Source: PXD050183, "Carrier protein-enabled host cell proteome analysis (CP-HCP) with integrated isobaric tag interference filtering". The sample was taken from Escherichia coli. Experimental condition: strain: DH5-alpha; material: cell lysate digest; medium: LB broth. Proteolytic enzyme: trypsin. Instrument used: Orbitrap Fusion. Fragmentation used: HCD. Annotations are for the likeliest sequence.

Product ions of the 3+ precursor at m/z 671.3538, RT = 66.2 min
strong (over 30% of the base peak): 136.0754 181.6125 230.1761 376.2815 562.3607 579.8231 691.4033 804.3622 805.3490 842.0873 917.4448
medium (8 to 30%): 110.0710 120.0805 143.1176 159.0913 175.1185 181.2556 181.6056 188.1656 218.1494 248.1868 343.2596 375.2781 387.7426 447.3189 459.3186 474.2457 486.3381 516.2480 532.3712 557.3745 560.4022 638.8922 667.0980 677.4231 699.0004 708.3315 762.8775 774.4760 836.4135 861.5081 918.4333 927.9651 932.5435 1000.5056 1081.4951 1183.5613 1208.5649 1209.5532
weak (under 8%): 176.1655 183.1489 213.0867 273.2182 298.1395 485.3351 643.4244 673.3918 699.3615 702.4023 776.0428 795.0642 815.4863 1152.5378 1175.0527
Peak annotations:
mz,ion
376.2815,y1 +K[TMT6plex]
562.3607,y2 +W
691.4033,y3 +E
861.5081,y5 +GI
932.5435,y6 +A
804.3622,b5
917.4448,b6 +I
1208.5649,b9 +YAG
673.3918,y3-H2O
136.0754,Y immonium
159.0913,W immonium
Candidate: [TMT6plex]-ENSEDIYAGIEWK[TMT6plex], high, 99%
Calculated mass: 2011.0304 Da
Precursor error: +4.5 ppm
Intensity explained: 32%
Protein match: Isocitrate dehydrogenase [NADP] (icd, P08200)
Organism: Escherichia coli
Precursor neutral mass: 2011.040 Da